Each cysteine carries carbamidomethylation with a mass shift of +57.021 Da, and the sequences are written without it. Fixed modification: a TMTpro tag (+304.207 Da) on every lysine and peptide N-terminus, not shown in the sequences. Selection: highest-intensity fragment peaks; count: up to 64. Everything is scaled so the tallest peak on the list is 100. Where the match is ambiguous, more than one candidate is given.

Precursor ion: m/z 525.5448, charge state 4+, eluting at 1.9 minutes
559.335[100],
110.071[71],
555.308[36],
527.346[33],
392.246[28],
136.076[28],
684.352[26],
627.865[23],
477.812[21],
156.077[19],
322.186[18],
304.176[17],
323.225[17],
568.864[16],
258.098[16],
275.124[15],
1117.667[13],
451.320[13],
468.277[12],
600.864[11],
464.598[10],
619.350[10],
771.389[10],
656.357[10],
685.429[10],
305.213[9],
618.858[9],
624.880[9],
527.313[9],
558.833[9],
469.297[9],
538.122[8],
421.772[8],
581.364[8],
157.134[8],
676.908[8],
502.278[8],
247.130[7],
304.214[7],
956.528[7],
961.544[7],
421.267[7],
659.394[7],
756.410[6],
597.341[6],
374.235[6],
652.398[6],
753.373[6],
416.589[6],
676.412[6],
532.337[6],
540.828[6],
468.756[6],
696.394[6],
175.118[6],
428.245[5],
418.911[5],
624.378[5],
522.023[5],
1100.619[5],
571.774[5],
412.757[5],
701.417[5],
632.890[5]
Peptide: SYESQM[+15.9949]VIRPHK
Probability correct: 99%
Mods: oxidation on M6 | Elemental formula: C80[13C]14H153N21[15N]4O26S | Monoisotopic mass: 2098.1490 Da | Explained intensity: 42% | Cleavages seen: 10 of 11 | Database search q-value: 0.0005 | Protein match: StAR-related lipid transfer protein 7, mitochondrial (STARD7, Q9NQZ5) | Position in protein: 266-277 | Protein's organism: Homo sapiens
Peak labels: 451.320: y1, 685.429: y3, 421.267: y4 2+, 477.812: y5 2+, 527.346: y6 2+, 600.864: y7 2+, 392.246: b1, 555.308: b2, 684.352: b3, 771.389: b4, 412.757: y4-NH3 2+, 469.297: y5-NH3 2+, 568.864: y7-CH4SO 2+, 753.373: b4-H2O, 527.313: a2, 656.357: a3, 110.071: immonium H, 136.076: immonium Y, 305.213: whole tag

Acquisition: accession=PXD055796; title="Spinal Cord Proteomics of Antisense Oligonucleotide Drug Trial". The sample analysed here came from Homo sapiens. The sample: run type: fraction series; material: spinal cord tissue; extract: high-pH reversed-phase peptide fraction; fraction: 06. Cleavage enzyme: trypsin. MS instrument: Orbitrap Astral | fragmentation: HCD.